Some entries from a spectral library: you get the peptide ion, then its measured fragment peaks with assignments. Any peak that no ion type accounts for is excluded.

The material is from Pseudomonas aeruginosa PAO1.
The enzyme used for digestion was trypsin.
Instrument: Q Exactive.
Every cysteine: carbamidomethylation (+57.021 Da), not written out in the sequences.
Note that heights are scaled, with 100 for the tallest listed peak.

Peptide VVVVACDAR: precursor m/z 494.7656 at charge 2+
158.092 3 y1-NH3
171.149 100 a2
175.118 13 y1
199.144 74 b2
246.156 54 y2
276.065 4 CD internal
298.212 16 b3
347.102 4 ACD internal
361.182 4 y3
521.211 12 y4
592.250 55 y5
691.317 62 y6
790.384 81 y7
889.454 4 y8
Chance of being right: 99%

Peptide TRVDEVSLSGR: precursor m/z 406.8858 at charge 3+
158.092 16 y1-NH3
173.128 28 SL-CO internal
175.119 32 y1
201.123 8 SL internal
215.114 6 y2-NH3
232.140 9 y2
241.129 11 b2-NH3
245.077 2 DE internal
251.142 2 y5-H2O++
258.156 7 b2
302.146 16 y3-NH3
319.172 74 y3
329.229 2 a3
414.248 4 y4-H2O
432.257 39 y4
455.228 2 b4-NH3
472.251 59 b4
501.281 6 y5-H2O
519.288 85 y5
573.298 25 a5
601.293 100 b5
618.361 2 y6
759.402 5 a7
769.383 14 b7-H2O
787.398 6 b7
Chance of being right: 99%